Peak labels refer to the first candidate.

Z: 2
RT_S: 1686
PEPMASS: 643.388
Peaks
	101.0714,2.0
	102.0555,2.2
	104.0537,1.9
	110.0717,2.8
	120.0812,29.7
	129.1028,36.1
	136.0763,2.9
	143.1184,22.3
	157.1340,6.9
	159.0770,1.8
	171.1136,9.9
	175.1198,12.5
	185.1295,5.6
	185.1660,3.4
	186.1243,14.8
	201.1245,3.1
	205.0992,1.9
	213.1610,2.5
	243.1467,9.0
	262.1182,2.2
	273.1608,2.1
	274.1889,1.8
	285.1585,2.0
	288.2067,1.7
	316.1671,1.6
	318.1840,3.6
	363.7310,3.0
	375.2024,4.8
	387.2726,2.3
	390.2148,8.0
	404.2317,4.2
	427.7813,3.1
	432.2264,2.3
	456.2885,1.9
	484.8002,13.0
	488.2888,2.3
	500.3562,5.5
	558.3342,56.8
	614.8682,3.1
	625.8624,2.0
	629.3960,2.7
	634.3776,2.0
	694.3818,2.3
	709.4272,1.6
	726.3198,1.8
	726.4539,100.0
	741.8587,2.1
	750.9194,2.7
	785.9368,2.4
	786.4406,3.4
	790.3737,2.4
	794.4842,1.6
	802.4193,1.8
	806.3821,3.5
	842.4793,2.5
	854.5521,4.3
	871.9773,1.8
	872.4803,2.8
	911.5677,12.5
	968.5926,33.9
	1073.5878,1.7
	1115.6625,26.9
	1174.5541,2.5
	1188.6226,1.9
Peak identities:
* 175.1198 = y1
* 274.1889 = y2
* 387.2726 = y3
* 500.3562 = y4
* 629.3960 = y5
* 726.4539 = y6
* 363.7310 = y6^2
* 854.5521 = y7
* 427.7813 = y7^2
* 911.5677 = y8
* 456.2885 = y8^2
* 968.5926 = y9
* 484.8002 = y9^2
* 1115.6625 = y10
* 558.3342 = y10^2
* 171.1136 = b2
* 318.1840 = b3
* 375.2024 = b4
* 432.2264 = b5
* 709.4272 = y6-NH3
* 143.1184 = a2
* 404.2317 = a5
* 634.3776 = parent-H2O^2
* 185.1660 = int(LV-CO)
* 186.1243 = int(GK)
* 205.0992 = int(FG)
* 213.1610 = int(LV)
* 243.1467 = int(GGK)
* 262.1182 = int(FGG)
* 390.2148 = int(FGGK)
* 102.0555 = Imm-E
* 120.0812 = Imm-F
Best candidate: GIFGGKPELLVR
Confidence: confident
PTMs: none
Elemental formula: C60H100N16O15
Calculated monoisotopic mass: 1284.7554 Da
Intensity explained: 78%
Cleavages seen: 10 of 11
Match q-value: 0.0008
Precursor neutral mass: 1284.761 Da

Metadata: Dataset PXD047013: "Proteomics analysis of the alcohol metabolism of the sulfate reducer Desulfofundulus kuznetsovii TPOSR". The sample was taken from Desulfofundulus sp. TPOSR. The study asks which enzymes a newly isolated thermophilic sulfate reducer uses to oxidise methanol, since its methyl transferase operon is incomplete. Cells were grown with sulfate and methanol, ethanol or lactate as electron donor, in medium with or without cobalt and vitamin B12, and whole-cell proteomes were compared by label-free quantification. The sample: strain: TPOSR (DSM 110707); genome: GCF_011393055.1; material: cells; treatment: lactate (20 mM) as electron donor; time: mid-exponential phase. The enzyme used for digestion was trypsin. Acquisition details: instrument Orbitrap Exploris 480, fragmentation HCD.